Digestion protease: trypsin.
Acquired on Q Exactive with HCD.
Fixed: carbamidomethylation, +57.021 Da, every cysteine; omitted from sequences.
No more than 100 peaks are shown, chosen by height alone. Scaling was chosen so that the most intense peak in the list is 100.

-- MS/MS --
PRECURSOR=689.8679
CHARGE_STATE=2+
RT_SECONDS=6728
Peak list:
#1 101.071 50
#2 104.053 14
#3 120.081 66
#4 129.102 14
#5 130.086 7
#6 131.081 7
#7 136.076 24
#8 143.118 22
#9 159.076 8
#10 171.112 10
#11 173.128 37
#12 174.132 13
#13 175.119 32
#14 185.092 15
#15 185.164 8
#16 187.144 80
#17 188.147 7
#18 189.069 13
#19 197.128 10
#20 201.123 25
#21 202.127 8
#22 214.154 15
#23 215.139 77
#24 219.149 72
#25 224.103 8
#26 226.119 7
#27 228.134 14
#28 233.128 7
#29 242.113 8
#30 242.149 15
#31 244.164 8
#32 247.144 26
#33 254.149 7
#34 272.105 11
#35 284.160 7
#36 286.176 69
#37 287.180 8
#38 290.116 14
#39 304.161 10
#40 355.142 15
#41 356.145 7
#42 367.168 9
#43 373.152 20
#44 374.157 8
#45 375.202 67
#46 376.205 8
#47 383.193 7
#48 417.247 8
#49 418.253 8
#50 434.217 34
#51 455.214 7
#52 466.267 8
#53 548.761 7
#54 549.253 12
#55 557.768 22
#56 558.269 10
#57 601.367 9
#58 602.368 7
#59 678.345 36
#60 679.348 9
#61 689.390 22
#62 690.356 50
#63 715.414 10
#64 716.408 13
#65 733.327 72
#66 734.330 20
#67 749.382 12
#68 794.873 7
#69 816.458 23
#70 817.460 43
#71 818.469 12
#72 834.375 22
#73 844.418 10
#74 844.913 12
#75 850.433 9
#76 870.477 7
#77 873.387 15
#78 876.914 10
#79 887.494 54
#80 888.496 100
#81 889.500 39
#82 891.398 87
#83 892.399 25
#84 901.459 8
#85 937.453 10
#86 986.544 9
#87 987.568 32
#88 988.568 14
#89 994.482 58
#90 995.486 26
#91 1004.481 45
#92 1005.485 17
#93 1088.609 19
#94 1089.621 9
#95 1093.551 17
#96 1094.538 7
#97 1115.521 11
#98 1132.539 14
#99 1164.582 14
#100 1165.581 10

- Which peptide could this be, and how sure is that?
  TLAVGSTAPDFTAK
Estimated probability: 90%

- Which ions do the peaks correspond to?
  120.081 -> imm. F, 129.102 -> y1-H2O, 130.086 -> y1-NH3, 187.144 -> a2, 188.147 -> a2 isotope, 197.128 -> b2-H2O, 201.123 -> y2-NH3, 202.127 -> y2-NH3 isotope, 215.139 -> b2, 228.134 -> internal AVG, 286.176 -> b3, 287.180 -> b3 isotope, 466.267 -> y4, 678.345 -> y6, 679.348 -> y6 isotope, 749.382 -> y7, 850.433 -> y8, 937.453 -> y9, 994.482 -> y10, 995.486 -> y10 isotope, 1093.551 -> y11, 1164.582 -> y12, 1165.581 -> y12 isotope
Looks chimeric with: FVQLGTPSDAGMR [z=2] - 175.119 -> y1, 247.144 -> b2, 375.202 -> b3, 434.217 -> y4, 733.327 -> y7, 834.375 -> y8, 891.398 -> y9, 1004.481 -> y10, 1132.539 -> y11